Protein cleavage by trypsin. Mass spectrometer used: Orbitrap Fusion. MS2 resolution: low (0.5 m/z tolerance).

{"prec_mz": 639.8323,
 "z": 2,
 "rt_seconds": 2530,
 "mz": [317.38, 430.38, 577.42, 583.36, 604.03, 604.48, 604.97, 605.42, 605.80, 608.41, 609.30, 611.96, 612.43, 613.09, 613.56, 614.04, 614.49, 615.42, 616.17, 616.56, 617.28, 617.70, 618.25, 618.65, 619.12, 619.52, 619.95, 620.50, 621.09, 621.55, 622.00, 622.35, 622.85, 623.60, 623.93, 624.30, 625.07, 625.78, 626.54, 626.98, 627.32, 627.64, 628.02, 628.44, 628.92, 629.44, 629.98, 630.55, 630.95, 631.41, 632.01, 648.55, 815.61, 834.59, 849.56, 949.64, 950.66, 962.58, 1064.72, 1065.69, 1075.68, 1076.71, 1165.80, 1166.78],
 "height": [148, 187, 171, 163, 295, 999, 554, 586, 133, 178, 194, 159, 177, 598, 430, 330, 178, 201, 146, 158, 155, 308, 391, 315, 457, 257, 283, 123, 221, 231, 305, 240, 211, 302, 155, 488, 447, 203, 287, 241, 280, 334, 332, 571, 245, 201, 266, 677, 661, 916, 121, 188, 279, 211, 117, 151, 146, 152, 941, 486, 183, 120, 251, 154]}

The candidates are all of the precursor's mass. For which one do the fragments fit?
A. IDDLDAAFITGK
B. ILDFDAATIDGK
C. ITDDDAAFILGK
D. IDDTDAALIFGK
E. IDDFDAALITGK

C: ITDDDAAFILGK.

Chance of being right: 99%
Peak labels:
317.38 y3
430.38 y4
577.42 y5
648.55 y6
834.59 y8
949.64 y9
1064.72 y10
1165.80 y11
583.36 y11 2+
849.56 b8
962.58 b9
1075.68 b10
630.95 p-H2O 2+
1065.69 y10 13C
1076.71 b10 13C
1166.78 y11 13C